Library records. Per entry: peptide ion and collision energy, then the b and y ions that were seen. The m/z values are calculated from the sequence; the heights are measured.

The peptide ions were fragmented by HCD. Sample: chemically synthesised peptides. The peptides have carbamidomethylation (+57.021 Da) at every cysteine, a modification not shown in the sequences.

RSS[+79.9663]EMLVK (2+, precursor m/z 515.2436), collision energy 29
147.1128	88	y1
244.1404	8	b2
246.1812	46	y2
359.2653	9	y3
490.3058	13	y4
540.1814	11	b4
671.2219	57	b5
784.3059	100	b6
883.3743	55	b7

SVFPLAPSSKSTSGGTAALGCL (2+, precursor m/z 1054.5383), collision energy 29
187.1077	34	b2
292.1326	52	y2
334.1761	19	b3
349.1540	28	y3
431.2289	18	b4
462.2381	25	y4
533.2752	19	y5
544.3130	12	b5
604.3123	10	y6
615.3501	36	b6
747.3669	8	y16²⁺
887.9538	21	y19²⁺
961.4880	32	y20²⁺
1202.6416	13	b12
1493.7264	100	y16
1564.7635	15	y17
1759.9225	10	b19

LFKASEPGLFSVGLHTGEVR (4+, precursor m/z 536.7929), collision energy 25
175.1190	1	y1
261.1598	6	b2
274.1874	7	y2
338.6869	3	b6²⁺
349.6826	4	y6²⁺
387.2133	3	b7²⁺
401.2156	13	y11³⁺
406.2247	2	y7²⁺
415.7240	8	b8²⁺
434.7354	11	y8²⁺
438.9103	3	y12³⁺
460.2514	3	y4
460.2918	2	b4
472.2660	8	b9²⁺
484.2696	22	y9²⁺
490.2684	46	y14³⁺
527.7856	62	y10²⁺
545.8002	2	b10²⁺
547.3239	2	b5
561.2991	7	y5
562.3068	2	b16³⁺
601.3198	100	y11²⁺
628.6707	11	y18³⁺
657.8619	10	y12²⁺
676.3665	20	b6
677.6935	8	y19³⁺
686.3726	16	y13²⁺
698.3580	8	y6
734.8990	10	y14²⁺
811.4421	2	y7
830.4407	31	b8
868.4636	6	y8
878.4548	2	y17²⁺
943.5247	14	b9

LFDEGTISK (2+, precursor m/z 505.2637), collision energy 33
147.1128	6	y1
234.1448	25	y2
261.1598	12	b2
347.2289	14	y3
376.1867	6	b3
448.2766	5	y4
448.7216	2	y8²⁺
505.2980	25	y5
634.3406	26	y6
663.2985	2	b6
749.3676	100	y7
896.4360	45	y8

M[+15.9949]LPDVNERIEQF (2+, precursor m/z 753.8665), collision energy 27
166.0863	3	y1
261.1267	24	b2
294.1448	5	y2
358.1795	2	b3
473.2065	1	b4
572.2748	2	b5
607.2977	2	b10²⁺
623.8068	63	y10²⁺
671.3270	3	b11²⁺
680.3488	2	y11²⁺
692.3726	3	y5
821.4152	4	y6
935.4581	13	y7
971.4615	1	b8
1034.5265	11	y8
1084.5455	3	b9
1149.5535	7	y9
1213.5881	7	b10
1246.6062	100	y10
1359.6903	1	y11

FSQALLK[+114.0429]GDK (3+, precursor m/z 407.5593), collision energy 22
147.1128	12	y1
235.1077	23	b2
262.1397	7	y2
281.1532	15	y4²⁺
319.1612	75	y3
337.6952	30	y5²⁺
363.1663	16	b3
394.2372	12	y6²⁺
429.7558	12	y7²⁺
434.2034	55	b4
451.7584	2	b7²⁺
480.2691	12	b8²⁺
493.7851	17	y8²⁺
537.3011	54	y9²⁺
547.2875	40	b5
561.2991	100	y4
660.3715	8	b6
674.3832	62	y5
787.4672	14	y6
858.5043	21	y7

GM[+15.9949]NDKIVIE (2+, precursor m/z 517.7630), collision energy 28
148.0604	38	y1
205.0641	6	b2
261.1445	44	y2
319.1071	1	b3
338.1602	2	b6²⁺
387.6944	5	b7²⁺
434.1340	4	b4
444.2364	1	b8²⁺
562.2290	7	b5
601.3920	2	y5
675.3130	36	b6
716.4189	2	y6
774.3815	100	b7
830.4618	11	y7
887.4655	24	b8